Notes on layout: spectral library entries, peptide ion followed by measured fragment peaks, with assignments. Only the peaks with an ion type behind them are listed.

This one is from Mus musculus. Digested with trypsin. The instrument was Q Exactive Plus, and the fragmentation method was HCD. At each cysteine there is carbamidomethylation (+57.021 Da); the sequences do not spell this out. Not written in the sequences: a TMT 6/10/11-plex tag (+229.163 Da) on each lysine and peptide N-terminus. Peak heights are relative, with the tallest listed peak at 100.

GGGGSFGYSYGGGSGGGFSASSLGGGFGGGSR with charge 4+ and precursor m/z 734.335
120.081 42.9% "imm F"
136.075 100.0% "imm Y"
158.092 3.8% "y1-NH3"
159.076 2.6% "internal SA"
175.118 12.3% "y1"
177.102 2.9% "internal FG-CO"
193.097 5.2% "internal GY-CO"
205.096 3.6% "internal FG"
221.091 2.8% "internal GY"
223.107 10.0% "internal YS-CO"
230.169 16.6% "cleaved tag"
233.091 3.8% "internal YS-H2O"
251.102 5.0% "internal YS"
259.103 4.1% "internal GGGS"
290.112 8.1% "internal GYS-H2O"
308.123 4.3% "internal GYS"
416.188 3.0% "y5-NH3"
433.214 11.9% "y5"
458.256 4.0% "b4"
517.291 3.5% "a5"
527.276 5.1% "b5-H2O"
545.286 21.9% "b5"
580.282 4.5% "y6"
637.303 6.1% "y7"
664.357 6.3% "a6"
692.354 16.1% "b6"
694.323 16.5% "y8"
749.374 41.0% "b7"
751.344 53.3% "y9"
864.428 8.6% "y10"
884.443 8.5% "a8"
912.438 14.5% "b8"
951.460 8.4% "y11"
981.456 13.6% "b9-H2O"
999.468 11.1% "b9"
1038.492 10.3% "y12"
1109.530 4.6% "y13"
1196.561 5.2% "y14"
Match confidence: 0.99

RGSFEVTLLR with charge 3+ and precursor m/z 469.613
102.055 16.0% "imm E"
112.087 11.8% "imm R-NH3"
120.081 48.9% "imm F"
158.092 27.6% "y1-NH3"
175.118 100.0% "y1"
183.112 5.6% "internal VT-H2O"
187.144 9.4% "internal TL-CO"
193.639 12.6% "b1++"
201.123 6.4% "internal VT"
215.138 7.2% "internal TL"
230.169 35.3% "cleaved tag"
243.155 9.1% "y4-NH3++"
251.668 15.6% "y4++"
265.665 7.5% "b3++"
271.175 17.4% "y2-NH3"
288.202 13.3% "y2"
339.199 5.8% "b4++"
384.259 5.8% "y3-NH3"
401.286 13.7% "y3"
403.720 65.1% "b5++"
439.257 5.6% "y7++"
453.254 20.8% "b6++"
463.610 6.2% "parent-H2O+++"
463.944 7.0% "parent-H2O+++ 13C"
494.773 30.4% "b7-H2O++"
502.333 49.2% "y4"
503.777 42.5% "b7++"
513.294 29.0% "b3-NH3"
560.320 13.2% "b8++"
601.401 30.5% "y5"
660.364 15.5% "b4-NH3"
730.443 14.0% "y6"
778.436 5.8% "a5"
789.406 18.1% "b5-NH3"
806.434 11.2% "b5"
988.530 6.2% "b7-H2O"
1006.544 6.7% "b7"
Match confidence: 0.99

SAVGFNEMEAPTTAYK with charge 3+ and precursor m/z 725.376
102.055 30.1% "imm E"
104.053 34.4% "imm M"
120.080 50.9% "imm F"
136.075 18.7% "imm Y"
171.112 27.2% "internal AV"
173.091 8.7% "internal TA"
181.096 21.4% "internal PT-H2O"
199.107 20.8% "internal PT"
226.081 17.3% "internal NE-H2O"
230.169 84.8% "cleaved tag"
233.094 7.2% "internal EM-CO"
243.079 7.8% "internal EM-H2O"
244.092 34.0% "internal NE"
261.089 23.6% "internal EM"
262.117 8.1% "internal FN"
317.200 11.8% "b1"
319.138 8.1% "internal GFN"
360.243 8.4% "a2"
376.274 92.2% "y1"
388.237 38.8% "b2"
455.263 11.1% "y6++"
459.310 9.1% "a3"
487.305 58.1% "b3"
539.337 100.0% "y2"
544.327 71.5% "b4"
610.373 56.8% "y3"
663.399 18.2% "a5"
691.394 62.2% "b5"
711.421 50.8% "y4"
805.436 50.2% "b6"
812.466 26.7% "y5"
891.508 7.4% "y6-H2O"
906.483 15.3% "a7"
909.519 82.7% "y6"
934.478 96.4% "b7"
980.557 11.9% "y7"
1065.518 14.6% "b8"
1194.560 28.6% "b9"
1265.598 17.3% "b10"
Match confidence: 0.99